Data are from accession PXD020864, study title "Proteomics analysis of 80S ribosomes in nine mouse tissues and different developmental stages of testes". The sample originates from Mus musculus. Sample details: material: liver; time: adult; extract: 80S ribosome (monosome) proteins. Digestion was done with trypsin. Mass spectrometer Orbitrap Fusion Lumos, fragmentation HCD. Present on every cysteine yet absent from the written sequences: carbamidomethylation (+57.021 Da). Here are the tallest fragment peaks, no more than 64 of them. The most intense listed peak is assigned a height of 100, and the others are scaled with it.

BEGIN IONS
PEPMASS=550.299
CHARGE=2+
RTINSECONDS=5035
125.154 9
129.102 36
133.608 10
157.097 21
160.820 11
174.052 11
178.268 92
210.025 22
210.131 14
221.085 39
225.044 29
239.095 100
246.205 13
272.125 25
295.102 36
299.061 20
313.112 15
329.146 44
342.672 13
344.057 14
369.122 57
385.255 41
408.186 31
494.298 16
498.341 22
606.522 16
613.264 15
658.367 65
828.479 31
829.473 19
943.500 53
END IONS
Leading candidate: (+43.01)-LDGLCIPLR (confidence 0.90)
Modifications: carbamylation on the N-terminus | Molecular formula: C47H82N14O14S | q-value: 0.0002 | Organism: Mus musculus | Measured neutral mass: 1098.583 Da | Stretches of unproven order: P7-R9
Fragment assignments:
y3	385.255
y4	498.341
y5	658.367
y7	828.479
y8	943.500
b1	157.097
b2	272.125
b3	329.146
a1	129.102